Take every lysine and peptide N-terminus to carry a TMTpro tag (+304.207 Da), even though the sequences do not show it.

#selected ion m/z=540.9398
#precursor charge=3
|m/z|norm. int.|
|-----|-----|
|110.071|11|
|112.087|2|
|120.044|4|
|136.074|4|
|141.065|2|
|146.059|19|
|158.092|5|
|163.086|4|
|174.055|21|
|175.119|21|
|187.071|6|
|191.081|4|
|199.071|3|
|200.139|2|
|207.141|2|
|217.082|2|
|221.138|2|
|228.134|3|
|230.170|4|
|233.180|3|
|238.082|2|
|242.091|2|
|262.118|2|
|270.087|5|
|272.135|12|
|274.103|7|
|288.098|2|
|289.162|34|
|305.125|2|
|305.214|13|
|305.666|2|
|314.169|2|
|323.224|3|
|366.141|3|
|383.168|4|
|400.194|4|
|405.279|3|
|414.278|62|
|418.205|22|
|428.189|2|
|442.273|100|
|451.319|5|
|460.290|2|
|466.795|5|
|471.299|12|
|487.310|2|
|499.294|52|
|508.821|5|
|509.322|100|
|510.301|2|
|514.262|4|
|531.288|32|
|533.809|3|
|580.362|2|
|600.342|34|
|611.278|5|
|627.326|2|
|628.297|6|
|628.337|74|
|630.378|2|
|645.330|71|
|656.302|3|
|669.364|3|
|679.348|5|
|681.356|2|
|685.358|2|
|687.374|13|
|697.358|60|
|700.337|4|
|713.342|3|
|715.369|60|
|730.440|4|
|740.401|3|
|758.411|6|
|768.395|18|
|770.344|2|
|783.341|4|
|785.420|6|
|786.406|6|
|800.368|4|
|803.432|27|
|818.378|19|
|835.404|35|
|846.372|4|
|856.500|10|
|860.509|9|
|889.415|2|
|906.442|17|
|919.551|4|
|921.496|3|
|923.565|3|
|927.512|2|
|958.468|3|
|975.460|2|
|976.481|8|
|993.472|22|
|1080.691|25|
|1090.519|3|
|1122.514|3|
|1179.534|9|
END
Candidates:
#1 HGESAW[+3.9949]NLENR [90%]
Modifications: oxidation to kynurenine on W6
Molecular formula: C62[13C]7H106N20[15N]2O23
Calculated mass: 1619.7977 Da
Precursor error: -0.1 ppm
Intensity explained: 71%
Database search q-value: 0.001
Precursor neutral mass: 1619.798 Da
Order not shown by the fragments: none
Marked peaks:
y1: 175.119
y2: 289.162
y3: 418.205
y4: 531.288
y5: 645.330
y6: 835.404
y7: 906.442
y8: 993.472
y9: 1122.514
y10: 1179.534
b1: 442.273
b2: 499.294
b3: 628.337
b4: 715.369
b5: 786.406
b6: 976.481
b7: 1090.519
y1-NH3: 158.092
y2-NH3: 272.135
y3-H2O: 400.194
y4-NH3: 514.262
y5-H2O: 627.326
y6-NH3: 818.378
y7-NH3: 889.415
y8-H2O: 975.460
b3-H2O++: 305.666
b4-H2O: 697.358
b5-H2O: 768.395
b6-H2O: 958.468
a1: 414.278
a2: 471.299
a3: 600.342
a4: 687.374
a5: 758.411
internal GE: 187.071
internal ES-H2O: 199.071
internal NL-CO: 200.139
internal ES: 217.082
internal NL: 228.134
internal AW[+3.9949]: 262.118
internal GES: 274.103
internal W[+3.9949]N: 305.125
imm(H): 110.071
imm(R-NH3): 112.087
whole tag: 305.214

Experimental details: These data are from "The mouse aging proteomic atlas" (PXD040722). Sample origin: Mus musculus. Sample details: strain: C57BL/6J; genotype: wild type; mixed in run: ages 6, 15, 24 and 30 months. The proteins had been digested by trypsin. Analysis was carried out on Orbitrap Fusion Lumos.